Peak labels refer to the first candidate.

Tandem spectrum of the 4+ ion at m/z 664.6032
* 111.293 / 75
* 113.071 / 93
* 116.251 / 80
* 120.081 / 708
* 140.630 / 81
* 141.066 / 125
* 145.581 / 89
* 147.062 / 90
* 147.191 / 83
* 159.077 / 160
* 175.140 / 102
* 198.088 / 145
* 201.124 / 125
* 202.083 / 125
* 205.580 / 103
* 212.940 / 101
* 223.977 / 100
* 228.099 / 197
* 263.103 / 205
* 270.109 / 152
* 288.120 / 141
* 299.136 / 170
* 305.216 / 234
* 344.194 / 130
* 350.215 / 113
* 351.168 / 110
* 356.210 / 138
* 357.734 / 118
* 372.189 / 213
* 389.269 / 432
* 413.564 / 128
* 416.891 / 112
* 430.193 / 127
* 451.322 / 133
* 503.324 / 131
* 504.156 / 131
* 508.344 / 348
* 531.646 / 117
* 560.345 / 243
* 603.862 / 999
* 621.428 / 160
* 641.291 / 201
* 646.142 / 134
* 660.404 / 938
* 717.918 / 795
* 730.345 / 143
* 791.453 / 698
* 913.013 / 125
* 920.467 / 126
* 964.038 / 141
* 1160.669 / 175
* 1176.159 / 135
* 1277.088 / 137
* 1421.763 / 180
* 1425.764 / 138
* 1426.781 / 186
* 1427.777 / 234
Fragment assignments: 120.081 [Imm-F], 141.066 [b2-H2O], 159.077 [b2], 198.088 [b3-H2O], 201.124 [internal-IS], 202.083 [internal-SN], 263.103 [internal-FD], 270.109 [internal-DTA-H2O], 288.120 [internal-DTA], 305.216 [tag ion], 344.194 [a5], 372.189 [b5], 389.269 [y4^2+], 430.193 [internal-DISN], 451.322 [y1], 503.324 [y6^2+], 508.344 [y2], 560.345 [y7^2+], 603.862 [y8^2+], 621.428 [y3], 641.291 [b8-H2O], 660.404 [y9^2+], 717.918 [y10^2+], 730.345 [b9], 791.453 [y11^2+], 913.013 [y14^2+]
Candidate peptides:
- GTGGVDTAATGSVFDISNLDRLGK[+304.2071] (prob. 0.99)
Modifications: a TMTpro tag on K24; Molecular formula: C107[13C]7H188N30[15N]2O40; Precursor error: +0.0 ppm; Intensity explained: 67%; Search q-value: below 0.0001

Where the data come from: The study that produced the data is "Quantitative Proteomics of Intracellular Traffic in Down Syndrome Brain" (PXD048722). The origin of the sample is Mus musculus. Proteins were cut into peptides with trypsin. Spectra were acquired on Orbitrap Fusion.